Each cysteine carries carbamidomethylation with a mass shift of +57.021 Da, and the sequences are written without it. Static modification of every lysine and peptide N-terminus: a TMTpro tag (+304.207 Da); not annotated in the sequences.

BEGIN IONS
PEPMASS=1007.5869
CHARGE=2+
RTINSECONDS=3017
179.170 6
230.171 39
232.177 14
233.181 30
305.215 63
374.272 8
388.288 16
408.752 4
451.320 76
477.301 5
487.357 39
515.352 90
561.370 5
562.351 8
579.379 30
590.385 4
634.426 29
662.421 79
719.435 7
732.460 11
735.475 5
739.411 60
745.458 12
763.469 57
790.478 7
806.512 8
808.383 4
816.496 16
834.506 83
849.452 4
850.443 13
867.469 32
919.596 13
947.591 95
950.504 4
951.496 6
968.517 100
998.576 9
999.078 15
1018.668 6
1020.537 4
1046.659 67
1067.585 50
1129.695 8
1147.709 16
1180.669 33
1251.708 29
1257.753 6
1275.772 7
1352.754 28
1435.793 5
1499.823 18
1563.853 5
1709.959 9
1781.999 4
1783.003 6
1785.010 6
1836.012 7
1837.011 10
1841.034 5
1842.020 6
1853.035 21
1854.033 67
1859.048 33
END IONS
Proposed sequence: PLFTALVTQCQK
ID confidence: 0.99
PTMs: only the fixed ones; Formula: C79[13C]14H154N18[15N]4O24S; Precursor mass error: +0.7 ppm; Explained intensity: 79%; Backbone bonds with an ion: 10 of 11; From protein: NAD(P)H-hydrate epimerase (NAXE, Q8NCW5); Observed mass: 2013.159 Da; Order not fixed by the main ion series: P1-L2
Marked peaks:
m/z 305.215: intact tag
m/z 374.272: a1
m/z 451.320: y1
m/z 487.357: a2
m/z 515.352: b2
m/z 561.370: y2-H2O
m/z 562.351: y2-NH3
m/z 579.379: y2
m/z 634.426: a3
m/z 662.421: b3
m/z 735.475: a4
m/z 739.411: y3
m/z 745.458: b4-H2O
m/z 763.469: b4
m/z 806.512: a5
m/z 816.496: b5-H2O
m/z 834.506: b5
m/z 849.452: y4-H2O
m/z 850.443: y4-NH3
m/z 867.469: y4
m/z 919.596: a6
m/z 947.591: b6
m/z 950.504: y5-H2O
m/z 951.496: y5-NH3
m/z 968.517: y5
m/z 998.576: prec-H2O++
m/z 999.078: prec-NH3++
m/z 1018.668: a7
m/z 1046.659: b7
m/z 1067.585: y6
m/z 1129.695: b8-H2O
m/z 1147.709: b8
m/z 1180.669: y7
m/z 1251.708: y8
m/z 1257.753: b9-H2O
m/z 1275.772: b9
m/z 1352.754: y9
m/z 1435.793: b10
m/z 1499.823: y10
m/z 1563.853: b11

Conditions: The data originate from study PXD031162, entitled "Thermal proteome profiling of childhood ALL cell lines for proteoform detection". Source species: Homo sapiens. The sample was digested using trypsin. Spectra were recorded on Q Exactive HF using HCD fragmentation.